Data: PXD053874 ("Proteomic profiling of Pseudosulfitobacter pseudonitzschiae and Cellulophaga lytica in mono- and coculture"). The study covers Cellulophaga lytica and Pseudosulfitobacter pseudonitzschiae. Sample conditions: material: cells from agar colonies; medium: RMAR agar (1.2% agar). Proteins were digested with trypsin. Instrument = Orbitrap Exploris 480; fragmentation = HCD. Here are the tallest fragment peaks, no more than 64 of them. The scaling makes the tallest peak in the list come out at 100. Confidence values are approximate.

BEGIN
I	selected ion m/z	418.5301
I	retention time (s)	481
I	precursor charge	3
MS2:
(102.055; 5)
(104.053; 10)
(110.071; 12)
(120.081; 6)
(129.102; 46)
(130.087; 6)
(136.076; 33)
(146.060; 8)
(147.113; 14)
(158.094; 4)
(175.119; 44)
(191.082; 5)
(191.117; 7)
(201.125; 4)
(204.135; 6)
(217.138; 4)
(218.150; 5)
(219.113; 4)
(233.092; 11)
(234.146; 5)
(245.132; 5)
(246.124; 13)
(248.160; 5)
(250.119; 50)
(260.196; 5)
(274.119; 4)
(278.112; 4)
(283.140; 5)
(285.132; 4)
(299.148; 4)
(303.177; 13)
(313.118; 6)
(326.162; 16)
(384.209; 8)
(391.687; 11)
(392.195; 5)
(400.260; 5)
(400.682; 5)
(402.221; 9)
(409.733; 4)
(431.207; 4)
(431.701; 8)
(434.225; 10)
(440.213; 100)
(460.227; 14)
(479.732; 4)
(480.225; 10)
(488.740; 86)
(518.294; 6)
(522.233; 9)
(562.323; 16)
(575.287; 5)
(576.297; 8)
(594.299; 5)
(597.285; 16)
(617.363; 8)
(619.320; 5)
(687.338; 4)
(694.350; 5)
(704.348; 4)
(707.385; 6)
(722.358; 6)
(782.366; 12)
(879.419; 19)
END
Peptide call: NYPPGQHGNNR
How sure: very high
Chemical formula: C52H76N20O17 | Intensity explained: 57% | Bond coverage: 6 of 10 | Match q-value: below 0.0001 | Measured neutral mass: 1252.568 Da | Stretches of unproven order: N1-Y2, G5-Q6, G8-N10
Assignments:
m/z 110.071: imm. H
m/z 136.076: imm. Y
m/z 158.094: y1-NH3
m/z 175.119: y1
m/z 250.119: a2
m/z 278.112: b2
m/z 283.140: internal PGQ
m/z 299.148: y5^2
m/z 326.162: y9^3
m/z 391.687: y7^2
m/z 431.701: y8-NH3^2
m/z 440.213: y8^2
m/z 460.227: y4
m/z 480.225: y9-NH3^2
m/z 488.740: y9^2
m/z 597.285: y5
m/z 782.366: y7
m/z 879.419: y8